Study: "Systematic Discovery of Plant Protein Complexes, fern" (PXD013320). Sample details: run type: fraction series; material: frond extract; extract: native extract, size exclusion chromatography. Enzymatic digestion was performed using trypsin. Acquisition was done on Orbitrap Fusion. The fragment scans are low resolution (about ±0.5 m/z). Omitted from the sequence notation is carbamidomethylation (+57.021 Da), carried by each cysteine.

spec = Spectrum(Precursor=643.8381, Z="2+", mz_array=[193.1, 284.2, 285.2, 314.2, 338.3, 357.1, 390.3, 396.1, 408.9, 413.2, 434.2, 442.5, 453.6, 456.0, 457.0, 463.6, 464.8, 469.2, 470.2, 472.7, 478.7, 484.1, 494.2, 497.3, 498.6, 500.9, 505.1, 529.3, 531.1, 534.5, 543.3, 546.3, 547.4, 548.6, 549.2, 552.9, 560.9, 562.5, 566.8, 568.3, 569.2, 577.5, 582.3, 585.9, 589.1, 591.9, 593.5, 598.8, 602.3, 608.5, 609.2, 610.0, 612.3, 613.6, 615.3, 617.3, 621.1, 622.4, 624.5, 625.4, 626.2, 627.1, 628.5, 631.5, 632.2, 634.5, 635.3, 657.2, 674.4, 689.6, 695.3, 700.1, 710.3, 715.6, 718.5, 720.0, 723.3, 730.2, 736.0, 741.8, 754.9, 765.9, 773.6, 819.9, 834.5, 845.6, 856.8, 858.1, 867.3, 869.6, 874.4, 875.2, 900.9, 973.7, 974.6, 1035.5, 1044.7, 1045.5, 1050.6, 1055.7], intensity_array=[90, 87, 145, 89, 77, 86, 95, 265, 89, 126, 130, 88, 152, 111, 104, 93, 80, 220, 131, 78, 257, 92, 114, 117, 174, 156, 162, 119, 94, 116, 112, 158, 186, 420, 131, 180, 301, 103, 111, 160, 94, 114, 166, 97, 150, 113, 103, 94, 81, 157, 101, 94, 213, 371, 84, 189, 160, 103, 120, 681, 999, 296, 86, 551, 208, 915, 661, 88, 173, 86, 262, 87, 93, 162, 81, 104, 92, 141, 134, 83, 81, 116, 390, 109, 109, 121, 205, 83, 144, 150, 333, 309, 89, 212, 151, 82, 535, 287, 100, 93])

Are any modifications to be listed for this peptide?
No modifications to list.

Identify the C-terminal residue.
That is lysine (K).

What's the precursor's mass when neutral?
1285.662 Da, where the mass equals 2 times (m/z − 1.00728).

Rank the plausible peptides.
NGAAVTVQNLDGK
Probability: 99%
Other possibilities: nothing close

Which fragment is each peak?
634.5 [precursor-H2O²⁺]; 1044.7 [y10]; 773.6 [y7]; 874.4 [y8]; 973.7 [y9]; 674.4 [y6]; 546.3 [y5]; 974.6 [y9 13C]; 497.3 [b6-NH3]; 314.2 [b4]

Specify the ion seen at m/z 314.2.
At m/z 314.2 the ion is b4, which denotes the first 4 residues (NGAA), charge 1+.

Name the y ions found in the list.
y5, y6, y7, y8, y9 and y10.

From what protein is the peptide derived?
STI1/HOP DP domain-containing protein (KP509_29G001500, A0A8T2R5Q2), residues 305 to 317 (shared; other genes: 1).

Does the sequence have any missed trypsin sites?
Zero.